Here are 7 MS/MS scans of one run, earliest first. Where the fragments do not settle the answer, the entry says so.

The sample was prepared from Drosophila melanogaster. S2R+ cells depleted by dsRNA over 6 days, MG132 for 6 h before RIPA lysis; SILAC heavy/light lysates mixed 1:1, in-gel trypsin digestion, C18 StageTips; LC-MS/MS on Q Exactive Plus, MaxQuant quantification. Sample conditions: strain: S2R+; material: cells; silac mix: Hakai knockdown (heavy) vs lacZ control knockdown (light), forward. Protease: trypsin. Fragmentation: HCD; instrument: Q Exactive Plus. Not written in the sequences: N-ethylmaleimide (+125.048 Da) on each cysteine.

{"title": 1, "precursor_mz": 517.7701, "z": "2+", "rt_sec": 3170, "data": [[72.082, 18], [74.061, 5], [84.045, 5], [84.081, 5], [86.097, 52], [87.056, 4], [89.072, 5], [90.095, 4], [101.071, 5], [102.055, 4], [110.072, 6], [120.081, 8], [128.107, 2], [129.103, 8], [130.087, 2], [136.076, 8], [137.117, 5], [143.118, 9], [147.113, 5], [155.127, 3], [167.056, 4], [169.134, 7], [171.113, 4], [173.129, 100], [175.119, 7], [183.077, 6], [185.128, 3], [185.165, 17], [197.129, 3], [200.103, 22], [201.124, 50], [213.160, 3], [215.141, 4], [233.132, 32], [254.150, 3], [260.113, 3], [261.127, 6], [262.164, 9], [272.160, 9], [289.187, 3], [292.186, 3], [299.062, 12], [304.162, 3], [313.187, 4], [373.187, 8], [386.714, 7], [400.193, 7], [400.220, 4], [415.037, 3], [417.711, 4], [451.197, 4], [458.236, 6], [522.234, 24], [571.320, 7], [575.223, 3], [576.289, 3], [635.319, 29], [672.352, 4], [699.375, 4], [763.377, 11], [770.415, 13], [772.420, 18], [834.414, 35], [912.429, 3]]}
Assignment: SIAQLAM(ox)ER
ID confidence: very high, 99%
Modifications: oxidation on M7
Measured neutral mass: 1033.526 Da
Order not shown by the fragments: S1-I2
Peak annotations: 173.129 [a2], 86.097 [imm L/I], 201.124 [b2], 834.414 [y7], 635.319 [y5], 522.234 [y4], 200.103 [AQ internal], 770.415 [y7-CH4SO], 763.377 [y6], 272.160 [b3], 373.187 [y6-H2O^2+], 571.320 [y5-CH4SO], 175.119 [y1], 458.236 [y4-CH4SO], 84.045 [imm E-H2O], 101.071 [imm Q], 451.197 [y3], 102.055 [imm E], 699.375 [y6-CH4SO], 400.220 [b4], 417.711 [y7^2+], 313.187 [IAQ internal], 254.150 [b3-H2O], 304.162 [y2], 185.128 [IA internal]

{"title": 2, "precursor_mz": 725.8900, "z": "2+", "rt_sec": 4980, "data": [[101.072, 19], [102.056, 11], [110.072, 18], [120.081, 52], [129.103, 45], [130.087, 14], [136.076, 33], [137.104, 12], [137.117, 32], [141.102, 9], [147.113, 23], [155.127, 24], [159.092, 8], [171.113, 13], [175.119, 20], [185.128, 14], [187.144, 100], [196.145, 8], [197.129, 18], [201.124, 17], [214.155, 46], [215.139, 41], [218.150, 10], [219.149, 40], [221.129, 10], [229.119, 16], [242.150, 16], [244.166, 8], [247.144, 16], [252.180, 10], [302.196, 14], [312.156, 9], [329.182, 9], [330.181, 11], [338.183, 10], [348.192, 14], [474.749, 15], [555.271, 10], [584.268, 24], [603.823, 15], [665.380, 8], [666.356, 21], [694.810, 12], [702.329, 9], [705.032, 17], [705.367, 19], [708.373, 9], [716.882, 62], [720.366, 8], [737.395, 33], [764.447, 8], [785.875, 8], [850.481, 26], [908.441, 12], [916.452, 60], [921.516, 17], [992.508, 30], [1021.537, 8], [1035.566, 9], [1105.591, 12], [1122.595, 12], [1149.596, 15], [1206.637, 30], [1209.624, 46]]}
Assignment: QISSNALASQLYR
ID confidence: very high, 99%
Modifications: none
Measured neutral mass: 1449.765 Da
Order not shown by the fragments: Q1-I2, S9-L11
Peak annotations: 716.882 [parent-H2O^2+], 214.155 [a2], 1209.624 [y11], 737.395 [y6], 136.076 [imm Y], 850.481 [y7], 584.268 [b6-NH3], 666.356 [y5], 175.119 [y1], 101.072 [a1], 921.516 [y8], 242.150 [b2], 1122.595 [y10], 338.183 [y2], 1035.566 [y9], 312.156 [b3-NH3], 329.182 [b3], 720.366 [y6-NH3]

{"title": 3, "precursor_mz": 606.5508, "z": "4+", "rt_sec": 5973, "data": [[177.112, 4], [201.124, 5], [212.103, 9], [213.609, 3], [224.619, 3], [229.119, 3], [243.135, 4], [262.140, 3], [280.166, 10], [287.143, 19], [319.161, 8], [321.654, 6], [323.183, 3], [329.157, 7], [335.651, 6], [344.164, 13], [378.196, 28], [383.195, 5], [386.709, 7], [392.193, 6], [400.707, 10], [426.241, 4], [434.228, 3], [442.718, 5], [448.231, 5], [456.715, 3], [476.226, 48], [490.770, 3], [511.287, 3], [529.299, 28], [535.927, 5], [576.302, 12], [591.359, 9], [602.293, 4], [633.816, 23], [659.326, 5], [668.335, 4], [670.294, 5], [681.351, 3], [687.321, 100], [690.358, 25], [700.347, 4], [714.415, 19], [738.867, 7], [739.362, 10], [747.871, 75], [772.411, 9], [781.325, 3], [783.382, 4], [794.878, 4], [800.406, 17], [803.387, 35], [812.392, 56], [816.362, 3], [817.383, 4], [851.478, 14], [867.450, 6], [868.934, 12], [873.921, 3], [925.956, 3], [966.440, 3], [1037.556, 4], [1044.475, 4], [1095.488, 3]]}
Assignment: GRDFPNIEDLDNWHGKPLGDK
ID confidence: very high, 99%
Modifications: none
Measured neutral mass: 2422.174 Da
Order not shown by the fragments: G1-D3, G15-K16, P17-L18, D20-K21
Peak annotations: 687.321 [b6], 747.871 [y13^2+], 812.392 [y14^2+], 476.226 [b4], 803.387 [y14-H2O^2+], 529.299 [y5], 690.358 [y12^2+], 633.816 [y11^2+], 287.143 [b5^2+], 714.415 [y7], 800.406 [b7], 851.478 [y8], 344.164 [b6^2+], 576.302 [y10^2+], 868.934 [y15^2+], 400.707 [b7^2+], 739.362 [y13-NH3^2+], 212.103 [PN internal], 772.411 [a7], 319.161 [y3], 329.157 [b3], 738.867 [y13-H2O^2+], 335.651 [b6-NH3^2+], 392.193 [b7-NH3^2+], 448.231 [a4], 659.326 [a6], 670.294 [b6-NH3], 201.124 [DL-CO internal], 383.195 [PLGD internal], 1044.475 [b9], 602.293 [parent-NH3^4+], 1037.556 [y9], 783.382 [b7-NH3], 426.241 [y8^2+], 243.135 [IE internal], 925.956 [y16^2+], 681.351 [y12-H2O^2+], 323.183 [HGK internal], 456.715 [b8-NH3^2+], 262.140 [y2], 229.119 [DL internal], 511.287 [y5-H2O]

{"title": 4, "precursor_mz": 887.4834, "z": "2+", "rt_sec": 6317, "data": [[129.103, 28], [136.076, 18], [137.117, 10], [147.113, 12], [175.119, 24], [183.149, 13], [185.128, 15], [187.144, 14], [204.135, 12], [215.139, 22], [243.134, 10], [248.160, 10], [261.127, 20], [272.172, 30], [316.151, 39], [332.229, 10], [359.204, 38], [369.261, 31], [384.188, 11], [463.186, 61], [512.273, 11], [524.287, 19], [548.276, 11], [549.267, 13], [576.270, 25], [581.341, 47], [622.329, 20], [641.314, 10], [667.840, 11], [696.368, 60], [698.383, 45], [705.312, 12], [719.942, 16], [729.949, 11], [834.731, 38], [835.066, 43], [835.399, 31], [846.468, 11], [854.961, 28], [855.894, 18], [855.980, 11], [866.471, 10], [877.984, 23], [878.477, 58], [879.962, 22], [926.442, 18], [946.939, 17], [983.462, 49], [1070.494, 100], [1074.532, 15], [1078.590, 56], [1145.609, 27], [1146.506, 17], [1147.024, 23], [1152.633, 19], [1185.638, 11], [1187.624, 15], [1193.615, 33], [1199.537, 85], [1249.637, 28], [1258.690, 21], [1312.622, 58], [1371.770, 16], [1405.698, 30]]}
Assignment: LVRPDDTLIELYGNR
ID confidence: high, 90%
Modifications: none
Measured neutral mass: 1772.952 Da
Order not shown by the fragments: L1-R3, P4-D5, T7-E10, L11-N14
Peak annotations: 696.368 [b6], 878.477 [parent-H2O^2+], 1078.590 [y9], 581.341 [b5], 1193.615 [y10], 369.261 [b3], 1405.698 [y12], 175.119 [y1], 622.329 [y5], 1152.633 [b10], 136.076 [imm Y]
Apparently also in the isolation window: SDLM(ox)LESGCPELSPR (2+), giving 272.172 [y2], 316.151 [b3], 359.204 [y3], 463.186 [b4], 576.270 [b5], 698.383 [y6], 705.312 [b6], 926.442 [y7], 983.462 [y8], 1070.494 [y9], 1199.537 [y10], 1312.622 [y11]

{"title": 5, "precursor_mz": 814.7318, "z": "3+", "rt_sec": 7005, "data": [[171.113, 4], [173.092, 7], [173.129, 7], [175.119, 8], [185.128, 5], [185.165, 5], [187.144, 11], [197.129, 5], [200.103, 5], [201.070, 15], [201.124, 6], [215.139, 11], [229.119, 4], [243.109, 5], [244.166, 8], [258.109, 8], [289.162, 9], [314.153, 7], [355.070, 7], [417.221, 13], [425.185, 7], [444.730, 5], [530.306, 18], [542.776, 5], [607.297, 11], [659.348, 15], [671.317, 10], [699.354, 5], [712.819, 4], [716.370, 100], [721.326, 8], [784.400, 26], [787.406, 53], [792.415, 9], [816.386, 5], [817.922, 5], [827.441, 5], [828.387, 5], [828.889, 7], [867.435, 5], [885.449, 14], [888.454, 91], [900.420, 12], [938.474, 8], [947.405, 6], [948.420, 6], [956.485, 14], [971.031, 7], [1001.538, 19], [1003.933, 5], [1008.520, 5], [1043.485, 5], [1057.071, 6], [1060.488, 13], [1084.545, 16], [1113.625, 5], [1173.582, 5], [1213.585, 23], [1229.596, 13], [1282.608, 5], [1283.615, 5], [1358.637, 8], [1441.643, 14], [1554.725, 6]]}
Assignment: GIESHFITAQECITAGELQNR
ID confidence: very high, 99%
Modifications: only the fixed ones
Measured neutral mass: 2441.174 Da
Order not shown by the fragments: G1-I2, E3-F6
Peak annotations: 716.370 [y6], 888.454 [y8], 787.406 [y7], 784.400 [b7], 1213.585 [b11], 1001.538 [y9], 530.306 [y4], 1084.545 [b10], 659.348 [y5], 1441.643 [b12], 885.449 [b8], 956.485 [b9], 417.221 [y3], 1229.596 [y10], 187.144 [IT-CO internal], 215.139 [IT internal], 607.297 [b11^2+], 671.317 [b6], 289.162 [y2], 721.326 [b12^2+], 1358.637 [y11], 175.119 [y1], 938.474 [b9-H2O], 258.109 [QE internal], 173.092 [TA internal], 828.889 [b14^2+ isotope], 1554.725 [b13], 828.387 [b14^2+], 200.103 [AQ internal], 444.730 [y8^2+], 867.435 [b8-H2O], 542.776 [b10^2+], 243.109 [QN internal], 197.129 [IT-H2O internal], 171.113 [b2], 712.819 [b12-NH3^2+]

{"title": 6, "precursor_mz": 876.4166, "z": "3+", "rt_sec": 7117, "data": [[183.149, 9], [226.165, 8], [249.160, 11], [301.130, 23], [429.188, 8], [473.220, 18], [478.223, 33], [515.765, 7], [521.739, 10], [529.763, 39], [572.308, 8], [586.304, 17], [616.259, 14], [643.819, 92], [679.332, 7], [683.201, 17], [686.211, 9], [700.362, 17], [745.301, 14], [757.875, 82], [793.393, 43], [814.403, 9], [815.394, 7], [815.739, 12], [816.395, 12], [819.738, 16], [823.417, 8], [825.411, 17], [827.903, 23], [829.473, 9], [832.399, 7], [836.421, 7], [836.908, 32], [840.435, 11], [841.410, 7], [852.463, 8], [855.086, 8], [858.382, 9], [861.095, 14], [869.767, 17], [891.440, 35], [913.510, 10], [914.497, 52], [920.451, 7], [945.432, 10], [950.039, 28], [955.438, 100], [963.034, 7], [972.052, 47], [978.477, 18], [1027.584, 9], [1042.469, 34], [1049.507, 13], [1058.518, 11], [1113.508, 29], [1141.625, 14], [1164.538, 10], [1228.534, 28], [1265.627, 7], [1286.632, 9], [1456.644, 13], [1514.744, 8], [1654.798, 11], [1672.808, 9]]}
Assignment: YHQHLHELLDLDASPLEYMM(ox)R
ID confidence: low, 50%
Next best: YHQHLHELLDLDASPLEYM(ox)MR - low, 50%
The peaks do not settle the modification site.
Measured neutral mass: 2626.228 Da
Peak annotations, taking the likeliest candidate: 955.438 [y7], 643.819 [b10^2+], 757.875 [b12^2+], 793.393 [b13^2+], 529.763 [b8^2+], 891.440 [y7-CH4SO], 1042.469 [y8], 478.223 [y7^2+], 836.908 [b14^2+], 1113.508 [y9], 1228.534 [y10], 301.130 [b2], 827.903 [b14-H2O^2+], 473.220 [b7^2+], 978.477 [y8-CH4SO], 700.362 [b11^2+], 586.304 [b9^2+], 616.259 [y4], 745.301 [y5], 1456.644 [y12], 1049.507 [y9-CH4SO], 816.395 [b6], 1654.798 [b14-H2O], 1058.518 [b8], 945.432 [b7], 1164.538 [y10-CH4SO], 521.739 [y8^2+], 1286.632 [b10], 858.382 [y6], 1672.808 [b14], 429.188 [b3], 855.086 [parent-CH4SO^3+], 1514.744 [b12], 679.332 [b5]

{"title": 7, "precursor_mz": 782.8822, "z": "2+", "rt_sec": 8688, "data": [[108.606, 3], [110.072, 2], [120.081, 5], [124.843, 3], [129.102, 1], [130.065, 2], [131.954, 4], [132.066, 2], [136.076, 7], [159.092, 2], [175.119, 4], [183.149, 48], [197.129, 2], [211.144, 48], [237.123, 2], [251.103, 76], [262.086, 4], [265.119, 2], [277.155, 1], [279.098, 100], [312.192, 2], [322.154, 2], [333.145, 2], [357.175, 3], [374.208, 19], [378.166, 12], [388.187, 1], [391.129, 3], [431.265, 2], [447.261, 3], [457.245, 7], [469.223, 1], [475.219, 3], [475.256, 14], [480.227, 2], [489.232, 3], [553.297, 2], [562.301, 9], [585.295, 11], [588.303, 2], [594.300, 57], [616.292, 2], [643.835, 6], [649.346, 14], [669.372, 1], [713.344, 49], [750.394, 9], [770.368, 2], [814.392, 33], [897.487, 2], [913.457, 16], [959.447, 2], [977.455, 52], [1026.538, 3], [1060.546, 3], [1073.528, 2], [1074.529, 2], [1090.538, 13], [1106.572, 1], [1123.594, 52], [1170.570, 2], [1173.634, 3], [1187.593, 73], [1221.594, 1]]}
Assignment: DYVPLYTPFFM(ox)R
ID confidence: very high, 99%
Modifications: oxidation on M11
Measured neutral mass: 1563.750 Da
Order not shown by the fragments: D1-Y2
Peak annotations: 279.098 [b2], 251.103 [a2], 1187.593 [y9], 594.300 [y9^2+], 977.455 [y7], 1123.594 [y9-CH4SO], 713.344 [y5], 183.149 [PL-CO internal], 211.144 [PL internal], 814.392 [y6], 374.208 [PLY internal], 913.457 [y7-CH4SO], 649.346 [y5-CH4SO], 475.256 [PLYT internal], 1090.538 [y8], 378.166 [b3], 585.295 [y9-H2O^2+], 750.394 [y6-CH4SO], 562.301 [y9-CH4SO^2+], 136.076 [imm Y], 643.835 [y10^2+], 120.081 [imm F], 175.119 [y1], 1026.538 [y8-CH4SO], 489.232 [y7^2+], 475.219 [b4], 480.227 [y7-H2O^2+], 265.119 [YT internal], 197.129 [VP internal], 959.447 [y7-H2O], 237.123 [YT-CO internal], 616.292 [y4], 588.303 [b5], 322.154 [y2], 1170.570 [y9-NH3], 277.155 [LY internal], 469.223 [y3]